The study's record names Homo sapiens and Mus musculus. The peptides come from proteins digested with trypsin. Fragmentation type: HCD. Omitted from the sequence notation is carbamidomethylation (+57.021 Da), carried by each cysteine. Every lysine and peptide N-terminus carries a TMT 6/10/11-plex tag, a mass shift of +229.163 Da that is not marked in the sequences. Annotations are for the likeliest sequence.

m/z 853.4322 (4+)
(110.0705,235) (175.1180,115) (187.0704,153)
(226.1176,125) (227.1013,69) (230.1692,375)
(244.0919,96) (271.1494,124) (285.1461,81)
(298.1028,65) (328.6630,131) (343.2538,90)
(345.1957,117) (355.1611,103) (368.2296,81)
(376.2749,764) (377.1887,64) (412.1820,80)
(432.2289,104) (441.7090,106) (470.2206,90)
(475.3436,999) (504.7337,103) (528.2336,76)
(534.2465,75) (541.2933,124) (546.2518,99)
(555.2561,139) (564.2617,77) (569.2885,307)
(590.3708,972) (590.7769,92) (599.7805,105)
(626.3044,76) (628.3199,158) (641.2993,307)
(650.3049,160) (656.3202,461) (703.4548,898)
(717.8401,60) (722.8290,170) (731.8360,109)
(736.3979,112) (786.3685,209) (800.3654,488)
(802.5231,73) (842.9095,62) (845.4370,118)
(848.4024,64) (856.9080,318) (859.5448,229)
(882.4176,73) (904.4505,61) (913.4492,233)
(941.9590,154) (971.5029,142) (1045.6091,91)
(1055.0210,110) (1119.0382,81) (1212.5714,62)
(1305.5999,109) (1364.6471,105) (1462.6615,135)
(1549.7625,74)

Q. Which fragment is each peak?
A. 110.0705 is imm H, 187.0704 is int EG, 226.1176 is int PQ, 227.1013 is int PE, 230.1692 is cleaved tag, 244.0919 is int GEG, 285.1461 is b3++, 328.6630 is b4++, 345.1957 is b1, 355.1611 is int PQE, 376.2749 is y1, 377.1887 is b5++, 412.1820 is int GPQE, 432.2289 is b2, 441.7090 is b6++, 470.2206 is b7++, 475.3436 is y2, 504.7337 is b8-H2O++, 541.2933 is a3, 555.2561 is b9-H2O++, 564.2617 is b9++, 569.2885 is b3, 590.3708 is y3, 590.7769 is b10-H2O++, 599.7805 is b10++, 641.2993 is b11-H2O++, 650.3049 is b11++, 656.3202 is b4, 703.4548 is y4, 722.8290 is b12-H2O++, 731.8360 is b12++, 800.3654 is b13++, 802.5231 is y5, 856.9080 is b14++, 859.5448 is y6, 882.4176 is b6, 904.4505 is b15-H2O++, 913.4492 is b15++, 941.9590 is b16++, 1045.6091 is y8, 1119.0382 is b19++, 1462.6615 is b12

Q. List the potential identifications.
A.
- DSHSPEGSTATYHLLGPQEEGEGVLDVK 99%

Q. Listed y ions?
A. y1, y2, y3, y4, y5, y6 and y8.